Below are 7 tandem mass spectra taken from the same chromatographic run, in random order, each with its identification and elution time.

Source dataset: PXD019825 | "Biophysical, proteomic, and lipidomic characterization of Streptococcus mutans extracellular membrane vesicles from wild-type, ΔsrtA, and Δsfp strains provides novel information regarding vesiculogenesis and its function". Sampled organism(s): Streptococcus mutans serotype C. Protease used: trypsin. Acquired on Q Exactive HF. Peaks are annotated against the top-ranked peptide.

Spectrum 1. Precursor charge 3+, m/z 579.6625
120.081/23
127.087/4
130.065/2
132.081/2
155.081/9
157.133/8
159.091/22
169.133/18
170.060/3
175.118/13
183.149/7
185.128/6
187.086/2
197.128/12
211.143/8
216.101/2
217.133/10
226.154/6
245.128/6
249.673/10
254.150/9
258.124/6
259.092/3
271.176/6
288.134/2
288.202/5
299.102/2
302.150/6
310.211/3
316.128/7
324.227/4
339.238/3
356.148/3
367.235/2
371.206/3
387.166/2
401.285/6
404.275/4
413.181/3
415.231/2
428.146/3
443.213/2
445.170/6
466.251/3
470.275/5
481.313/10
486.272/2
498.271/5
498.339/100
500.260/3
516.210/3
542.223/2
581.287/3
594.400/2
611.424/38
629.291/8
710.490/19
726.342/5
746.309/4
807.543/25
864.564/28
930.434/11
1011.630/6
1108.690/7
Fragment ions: 120.081 = imm F; 127.087 = internal GP-CO; 155.081 = internal GP; 157.133 = a_2+; 159.091 = imm W; 169.133 = internal PV-CO; 175.118 = y_1+; 183.149 = internal LP-CO; 185.128 = b_2+; 197.128 = internal PV; 211.143 = internal LP; 217.133 = internal PF-CO; 245.128 = internal PF; 249.673 = y_4++; 254.150 = internal GPV; 258.124 = internal AW; 259.092 = internal EE; 271.176 = y_2-NH3+; 288.134 = internal WE-CO; 288.202 = y_2+; 302.150 = internal PFG; 310.211 = internal PVL; 316.128 = internal WE; 324.227 = internal LPI; 367.235 = internal GPVL; 371.206 = b_3+; 387.166 = internal AWE; 401.285 = y_3+; 404.275 = y_7++; 445.170 = internal WEE; 481.313 = y_4-NH3+; 498.271 = internal PFGPV; 498.339 = y_4+; 516.210 = internal AWEE; 542.223 = internal WEEP; 594.400 = y_5-NH3+; 611.424 = y_5+; 629.291 = b_5+; 710.490 = y_6+; 726.342 = b_6+; 807.543 = y_7+; 864.564 = y_8+; 930.434 = b_8+; 1011.630 = y_9+; 1108.690 = y_10+
Assignment: LAWEEPFGPVLPIIR
Conf.: 0.99
Retention time: 123.9 min

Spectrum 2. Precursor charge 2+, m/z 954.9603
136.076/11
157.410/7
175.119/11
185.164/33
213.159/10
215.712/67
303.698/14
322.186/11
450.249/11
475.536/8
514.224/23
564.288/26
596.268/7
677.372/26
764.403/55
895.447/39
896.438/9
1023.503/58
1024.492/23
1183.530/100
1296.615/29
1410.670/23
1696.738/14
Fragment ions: 175.119 = y_1+; 185.164 = a_2+; 213.159 = b_2+; 322.186 = y_2+; 450.249 = y_3+; 564.288 = y_4+; 596.268 = b_6-NH3+; 677.372 = y_5+; 764.403 = y_6+; 895.447 = y_7+; 1023.503 = y_8+; 1183.530 = y_9+; 1296.615 = y_10+; 1410.670 = y_11+; 1696.738 = y_14+
Assignment: IVDGNNLC(cam)QMSLNQFR
Conf.: 0.99
Retention time: 78.7 min

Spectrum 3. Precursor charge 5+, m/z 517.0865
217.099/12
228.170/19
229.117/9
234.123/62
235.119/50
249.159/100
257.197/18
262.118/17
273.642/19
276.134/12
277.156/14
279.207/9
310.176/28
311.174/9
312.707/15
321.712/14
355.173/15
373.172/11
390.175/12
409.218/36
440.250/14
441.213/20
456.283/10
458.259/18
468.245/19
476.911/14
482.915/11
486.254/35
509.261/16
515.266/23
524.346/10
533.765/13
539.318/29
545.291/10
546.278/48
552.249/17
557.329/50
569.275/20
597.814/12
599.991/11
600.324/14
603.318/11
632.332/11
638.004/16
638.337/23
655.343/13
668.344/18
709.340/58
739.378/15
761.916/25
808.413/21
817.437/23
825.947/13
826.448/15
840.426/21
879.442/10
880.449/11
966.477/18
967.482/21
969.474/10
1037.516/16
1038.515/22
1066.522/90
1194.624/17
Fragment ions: 228.170 = b_2+; 310.176 = y_2+; 390.175 = internal NFQ; 441.213 = y_3+; 456.283 = b_4+; 458.259 = internal KIDT; 533.765 = y_9++; 539.318 = b_5-H2O+; 552.249 = y_4-NH3+; 557.329 = b_5+; 569.275 = y_4+; 597.814 = y_10++; 599.991 = y_15+++; 600.324 = y_15+++ iso1; 638.004 = y_16+++; 638.337 = y_16+++ iso1; 668.344 = y_5+; 739.378 = y_6+; 761.916 = y_13++; 817.437 = y_14-NH3++; 825.947 = y_14++; 826.448 = y_14++ iso1; 840.426 = y_7+; 969.474 = y_8+; 1066.522 = y_9+; 1194.624 = y_10+
Assignment: VKIDTINFQTVKKPETAVQMYK
Conf.: 0.99
Probably mixed in: YIEDPHTAVASAVYHAYR [z=4] - 277.156 = b_2+; 409.218 = y_3+; 546.278 = y_4+; 709.340 = y_5+; 808.413 = y_6+; 879.442 = y_7+; 966.477 = y_8+; 1037.516 = y_9+
Retention time: 58.8 min

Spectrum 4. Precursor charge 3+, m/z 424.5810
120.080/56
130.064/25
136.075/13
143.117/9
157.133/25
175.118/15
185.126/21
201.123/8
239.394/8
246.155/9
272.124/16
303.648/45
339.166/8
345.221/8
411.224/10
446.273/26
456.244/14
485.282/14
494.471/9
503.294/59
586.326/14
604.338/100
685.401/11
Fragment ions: 157.133 = a_2+; 175.118 = y_1+; 185.126 = b_2+; 201.123 = internal VT; 246.155 = y_2+; 272.124 = internal VGD; 345.221 = y_3+; 446.273 = y_4+; 456.244 = b_5+; 485.282 = y_5-H2O+; 503.294 = y_5+; 586.326 = y_6-H2O+; 604.338 = y_6+; 685.401 = y_7-H2O+
Assignment: LAVGDIVTGTVAR
Conf.: 0.99
Retention time: 69.9 min

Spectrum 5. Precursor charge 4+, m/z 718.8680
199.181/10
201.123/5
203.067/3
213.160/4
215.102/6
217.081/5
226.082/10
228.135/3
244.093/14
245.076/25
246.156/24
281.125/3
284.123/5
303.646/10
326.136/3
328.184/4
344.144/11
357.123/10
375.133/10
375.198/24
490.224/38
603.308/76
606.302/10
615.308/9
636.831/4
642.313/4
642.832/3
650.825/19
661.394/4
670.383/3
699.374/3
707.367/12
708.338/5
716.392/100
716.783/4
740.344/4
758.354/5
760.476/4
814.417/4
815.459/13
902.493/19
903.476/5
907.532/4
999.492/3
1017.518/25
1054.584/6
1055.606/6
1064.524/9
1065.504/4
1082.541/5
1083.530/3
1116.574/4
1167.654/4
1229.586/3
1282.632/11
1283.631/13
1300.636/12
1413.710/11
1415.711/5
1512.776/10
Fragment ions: 203.067 = internal DS; 213.160 = internal LV; 215.102 = internal VD; 217.081 = internal DE-CO; 226.082 = b_2-H2O+; 228.135 = internal VQ; 244.093 = b_2+; 245.076 = internal DE; 246.156 = y_2+; 326.136 = internal VDE-H2O; 328.184 = internal LVD; 344.144 = internal VDE; 357.123 = b_3-H2O+; 375.133 = b_3+; 375.198 = y_3+; 490.224 = y_4+; 603.308 = y_5+; 606.302 = b_10-H2O++; 615.308 = b_10++; 642.313 = b_11-NH3++; 650.825 = b_11++; 699.374 = y_6-NH3+; 707.367 = b_12++; 716.392 = y_6+; 740.344 = b_6-H2O+; 758.354 = b_6+; 814.417 = b_14++; 815.459 = y_7+; 902.493 = y_8+; 1017.518 = y_9+; 1064.524 = b_9-H2O+; 1065.504 = b_9-NH3+; 1082.541 = b_9+; 1116.574 = y_10+; 1282.632 = b_11-H2O+; 1283.631 = b_11-NH3+; 1300.636 = b_11+; 1413.710 = b_12+; 1512.776 = b_13+
Assignment: ENMVQRPLNFALVDEVDSVLIDEAR
Conf.: 0.99
Retention time: 126.7 min

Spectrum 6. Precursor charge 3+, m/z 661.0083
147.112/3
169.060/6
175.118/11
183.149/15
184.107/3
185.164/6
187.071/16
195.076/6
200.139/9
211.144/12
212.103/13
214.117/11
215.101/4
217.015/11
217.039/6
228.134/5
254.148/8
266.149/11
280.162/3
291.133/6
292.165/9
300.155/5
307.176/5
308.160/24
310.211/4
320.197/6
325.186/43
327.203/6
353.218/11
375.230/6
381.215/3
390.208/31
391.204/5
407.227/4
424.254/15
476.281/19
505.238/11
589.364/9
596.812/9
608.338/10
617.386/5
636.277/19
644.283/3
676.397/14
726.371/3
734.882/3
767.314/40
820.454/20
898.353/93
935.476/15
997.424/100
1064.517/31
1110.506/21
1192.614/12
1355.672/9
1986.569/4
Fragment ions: 169.060 = b_2-H2O+; 187.071 = b_2+; 300.155 = b_3+; 327.203 = internal LVN; 375.230 = y_3+; 381.215 = b_4-H2O+; 476.281 = y_4+; 589.364 = y_5+; 596.812 = y_11++; 608.338 = b_6-H2O+; 676.397 = y_6+; 726.371 = y_13-NH3++; 734.882 = y_13++; 820.454 = y_8+; 935.476 = y_9+; 1064.517 = y_10+; 1192.614 = y_11+; 1355.672 = y_12+
Assignment: EGLVNLYKEDGSSLTVRT
Conf.: 0.90
Probably mixed in: NPIVMMMDSGAR [z=2] - 175.118 = y_1+; 212.103 = b_2+; 325.186 = b_3+; 390.208 = y_4+; 424.254 = b_4+; 505.238 = y_5+; 636.277 = y_6+; 767.314 = y_7+; 898.353 = y_8+; 997.424 = y_9+; 1110.506 = y_10+
Retention time: 68.7 min

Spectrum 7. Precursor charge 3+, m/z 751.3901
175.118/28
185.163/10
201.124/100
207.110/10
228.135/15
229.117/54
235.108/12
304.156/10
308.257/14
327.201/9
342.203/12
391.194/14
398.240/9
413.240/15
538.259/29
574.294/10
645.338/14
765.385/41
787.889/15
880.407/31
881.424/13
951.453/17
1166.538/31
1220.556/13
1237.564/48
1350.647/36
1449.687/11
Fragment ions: 175.118 = y_1+; 201.124 = a_2+; 207.110 = internal AY-CO; 228.135 = internal LN; 229.117 = b_2+; 235.108 = internal AY; 304.156 = y_2+; 327.201 = internal LNV; 342.203 = b_3+; 391.194 = internal YLN; 398.240 = internal NVIA; 413.240 = b_4+; 538.259 = y_4+; 765.385 = y_6+; 880.407 = y_7+; 951.453 = y_8+; 1166.538 = y_10+; 1220.556 = y_11-NH3+; 1237.564 = y_11+; 1350.647 = y_12+
Assignment: DIIAYLNVIANTADNISFER
Conf.: 0.99
Retention time: 156.4 min